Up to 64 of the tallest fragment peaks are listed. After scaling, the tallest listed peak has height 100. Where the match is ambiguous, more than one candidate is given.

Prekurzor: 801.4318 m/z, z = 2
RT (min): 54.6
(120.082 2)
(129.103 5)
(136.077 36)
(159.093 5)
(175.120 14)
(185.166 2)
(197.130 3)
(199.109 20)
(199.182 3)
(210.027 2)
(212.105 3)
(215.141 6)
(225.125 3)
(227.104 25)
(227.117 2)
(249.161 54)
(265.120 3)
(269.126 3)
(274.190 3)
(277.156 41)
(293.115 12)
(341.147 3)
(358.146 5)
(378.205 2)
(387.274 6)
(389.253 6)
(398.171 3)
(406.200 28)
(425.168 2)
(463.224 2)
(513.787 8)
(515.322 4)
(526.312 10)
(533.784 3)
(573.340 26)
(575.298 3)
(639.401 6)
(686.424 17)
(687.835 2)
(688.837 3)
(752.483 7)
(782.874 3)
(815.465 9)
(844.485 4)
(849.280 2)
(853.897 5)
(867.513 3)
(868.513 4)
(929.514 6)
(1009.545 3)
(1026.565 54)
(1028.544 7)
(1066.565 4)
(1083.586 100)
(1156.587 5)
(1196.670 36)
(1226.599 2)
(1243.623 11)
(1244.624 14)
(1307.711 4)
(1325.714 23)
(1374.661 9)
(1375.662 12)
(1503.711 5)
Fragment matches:
136.077 → Y immonium
175.120 → y1
212.105 → internal PN
249.161 → a2
265.120 → internal YE-CO
269.126 → internal GPN
274.190 → y2
277.156 → b2
293.115 → internal YE
341.147 → internal PNE
378.205 → a3
387.274 → y3
398.171 → internal GPNE
406.200 → b3
463.224 → internal YELG
513.787 → y9²⁺
533.784 → y10-NH3²⁺
573.340 → y5
686.424 → y6
815.465 → y7
929.514 → y8
1009.545 → y9-NH3
1026.565 → y9
1066.565 → y10-NH3
1083.586 → y10
1196.670 → y11
1307.711 → y12-H2O
1325.714 → y12
Call: LYELGPNEIGELVR
ID confidence: confident, 99%
Close rivals: nothing close
Modified residues: none
Calculated mass: 1600.8461 Da
Share of listed intensity explained: 70%
Bond coverage: 11 of 13
Source protein: U5 small nuclear ribonucleoprotein 200 kDa helicase (LOC113505650, A0A7E5WTU0)
Organism: Trichoplusia ni
Measured neutral mass: 1600.849 Da

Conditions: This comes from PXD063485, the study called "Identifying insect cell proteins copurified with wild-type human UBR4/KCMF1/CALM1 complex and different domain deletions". Sample: Trichoplusia ni. The sample: strain: High Five cells; material: purified recombinant human UBR4/KCMF1/CALM1 complex with copurified insect proteins; extract: HisTrap affinity and size-exclusion purification. The digest was prepared with trypsin. Acquired on Orbitrap Exploris 480 with HCD.